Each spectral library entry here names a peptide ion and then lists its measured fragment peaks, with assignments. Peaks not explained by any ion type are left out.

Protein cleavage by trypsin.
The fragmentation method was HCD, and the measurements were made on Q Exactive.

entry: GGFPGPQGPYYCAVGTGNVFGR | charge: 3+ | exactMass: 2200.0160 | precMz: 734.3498
m/e	Int.	label
155.082	10	internal PG
158.093	6	y1-NH3
159.077	6	internal GT
171.113	5	internal AV
172.072	5	internal GN
175.119	26	y1
226.119	14	internal PQ
232.141	9	y2
267.080	5	internal YC
318.145	7	internal GPY
362.183	6	y3-NH3
379.210	21	y3
380.193	21	internal PGPQ
395.205	9	y8-H2O 2+
437.215	9	internal PGPQG
478.278	7	y4
592.323	10	y5
649.342	33	y6
728.350	6	p-H2O 3+
750.392	22	y7
789.402	23	y8-H2O
807.412	100	y8
888.469	8	y9-H2O
906.481	21	y9
959.503	5	y10-H2O
977.518	10	y10
1080.530	8	y11
1295.547	9	b13
END
Estimated confidence: 0.99